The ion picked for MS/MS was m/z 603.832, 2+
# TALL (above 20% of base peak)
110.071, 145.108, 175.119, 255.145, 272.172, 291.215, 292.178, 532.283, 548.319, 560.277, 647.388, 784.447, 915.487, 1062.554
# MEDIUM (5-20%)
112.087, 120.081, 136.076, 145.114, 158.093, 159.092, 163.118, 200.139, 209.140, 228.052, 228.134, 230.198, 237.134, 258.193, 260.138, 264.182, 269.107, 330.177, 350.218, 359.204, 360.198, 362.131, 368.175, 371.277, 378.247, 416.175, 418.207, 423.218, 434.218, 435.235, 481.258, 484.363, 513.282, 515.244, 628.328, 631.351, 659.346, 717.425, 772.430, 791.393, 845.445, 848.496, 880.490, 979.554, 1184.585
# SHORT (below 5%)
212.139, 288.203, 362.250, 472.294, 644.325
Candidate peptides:
1) [iTRAQ4plex]-FMHVLYPR (99%)
Modifications: an iTRAQ 4-plex tag on the N-terminus | Elemental formula: C55[13C]3H87N14[15N]O11S | Monoisotopic mass: 1205.6501 Da | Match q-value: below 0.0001 | Taxon: Mus musculus
Peak annotations:
110.071  immonium H
112.087  immonium R-NH3
120.081  immonium F
136.076  immonium Y
145.108  tag ion
158.093  y1-NH3
175.119  y1
209.140  internal HV-CO
237.134  internal HV
255.145  y2-NH3
264.182  a1
269.107  internal MH
272.172  y2
292.178  b1
330.177  b4(2+)
350.218  internal HVL
368.175  internal MHV
418.207  y3-NH3
423.218  b2
435.235  y3
481.258  internal MHVL
513.282  internal HVLY
532.283  a3
548.319  y4
560.277  b3
631.351  a4
647.388  y5
659.346  b4
772.430  b5
784.447  y6
915.487  y7

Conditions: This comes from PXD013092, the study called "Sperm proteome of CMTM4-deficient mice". Derived from Mus musculus. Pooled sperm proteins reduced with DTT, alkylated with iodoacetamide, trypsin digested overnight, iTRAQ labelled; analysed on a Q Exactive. Sample details: material: sperm; itraq mix: Cmtm4 knockout and wild type. Digestion enzyme: trypsin. MS instrument: Q Exactive.